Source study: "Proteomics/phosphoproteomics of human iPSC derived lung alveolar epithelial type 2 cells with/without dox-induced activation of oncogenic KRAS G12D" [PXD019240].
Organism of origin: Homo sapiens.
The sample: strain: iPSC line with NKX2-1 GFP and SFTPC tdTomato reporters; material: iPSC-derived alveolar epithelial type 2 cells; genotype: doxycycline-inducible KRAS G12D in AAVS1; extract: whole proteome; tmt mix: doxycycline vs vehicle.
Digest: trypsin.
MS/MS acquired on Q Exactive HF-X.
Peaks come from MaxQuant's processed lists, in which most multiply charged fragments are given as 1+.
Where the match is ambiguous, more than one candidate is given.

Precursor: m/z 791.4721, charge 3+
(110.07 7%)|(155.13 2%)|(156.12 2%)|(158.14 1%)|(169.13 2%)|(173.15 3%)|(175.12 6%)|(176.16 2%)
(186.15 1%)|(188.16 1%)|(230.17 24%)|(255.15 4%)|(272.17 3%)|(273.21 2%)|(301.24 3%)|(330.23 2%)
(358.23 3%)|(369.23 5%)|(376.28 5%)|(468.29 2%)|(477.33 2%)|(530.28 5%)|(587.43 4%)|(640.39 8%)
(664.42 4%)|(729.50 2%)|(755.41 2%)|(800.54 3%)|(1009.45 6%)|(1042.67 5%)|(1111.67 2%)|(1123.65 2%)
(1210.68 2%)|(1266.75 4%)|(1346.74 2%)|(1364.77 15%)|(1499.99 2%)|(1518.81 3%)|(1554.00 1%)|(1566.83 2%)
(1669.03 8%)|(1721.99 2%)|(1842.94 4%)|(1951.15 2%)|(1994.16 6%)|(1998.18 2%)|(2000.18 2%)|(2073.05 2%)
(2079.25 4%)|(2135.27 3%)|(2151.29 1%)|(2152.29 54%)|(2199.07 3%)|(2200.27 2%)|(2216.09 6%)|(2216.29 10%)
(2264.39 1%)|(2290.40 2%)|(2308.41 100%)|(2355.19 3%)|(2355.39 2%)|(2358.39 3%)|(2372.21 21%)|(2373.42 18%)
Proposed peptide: [TMT6plex]-K[TMT6plex]AAALEAM[Oxidation]K[TMT6plex]DYTK[TMT6plex]
ID confidence: probable, 90%
Modifications: a TMT 6/10/11-plex tag on the N-terminus, a TMT 6/10/11-plex tag on K1, oxidation on M8, a TMT 6/10/11-plex tag on K9 and a TMT 6/10/11-plex tag on K13
Formula: C95[13C]16H186N20[15N]4O29S
Calculated mass: 2371.3956 Da
Share of listed intensity explained: 17%
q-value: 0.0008
Measured neutral mass: 2371.394 Da
Stretches of unproven order: L5-E6, A7-K9
Fragment annotation:
(110.07 7%) <unknown>|(155.13 2%) <unknown>|(156.12 2%) <unknown>|(158.14 1%) <unknown>|(169.13 2%) <unknown>|(173.15 3%) <unknown>|(175.12 6%) <unknown>|(176.16 2%) <unknown>
(186.15 1%) <unknown>|(188.16 1%) <unknown>|(230.17 24%) <tag ion>|(255.15 4%) <unknown>|(272.17 3%) <unknown>|(273.21 2%) <unknown>|(301.24 3%) <unknown>|(330.23 2%) <unknown>
(358.23 3%) <unknown>|(369.23 5%) <unknown>|(376.28 5%) <y(1)>|(468.29 2%) <unknown>|(477.33 2%) <y(2)>|(530.28 5%) <unknown>|(587.43 4%) <b(1)>|(640.39 8%) <y(3)>
(664.42 4%) <unknown>|(729.50 2%) <b(3)>|(755.41 2%) <y(4)>|(800.54 3%) <b(4)>|(1009.45 6%) <unknown>|(1042.67 5%) <b(6)>|(1111.67 2%) <unknown>|(1123.65 2%) <unknown>
(1210.68 2%) <unknown>|(1266.75 4%) <y(7)-CH4SO>|(1346.74 2%) <unknown>|(1364.77 15%) <unknown>|(1499.99 2%) <unknown>|(1518.81 3%) <unknown>|(1554.00 1%) <b(9)-CH4SO>|(1566.83 2%) <unknown>
(1669.03 8%) <b(10)-CH4SO>|(1721.99 2%) <y(12)-CH4SO>|(1842.94 4%) <unknown>|(1951.15 2%) <unknown>|(1994.16 6%) <unknown>|(1998.18 2%) <unknown>|(2000.18 2%) <unknown>|(2073.05 2%) <unknown>
(2079.25 4%) <unknown>|(2135.27 3%) <unknown>|(2151.29 1%) <unknown>|(2152.29 54%) <unknown>|(2199.07 3%) <unknown>|(2200.27 2%) <unknown>|(2216.09 6%) <unknown>|(2216.29 10%) <unknown>
(2264.39 1%) <unknown>|(2290.40 2%) <unknown>|(2308.41 100%) <unknown>|(2355.19 3%) <unknown>|(2355.39 2%) <unknown>|(2358.39 3%) <unknown>|(2372.21 21%) <unknown>|(2373.42 18%) <unknown>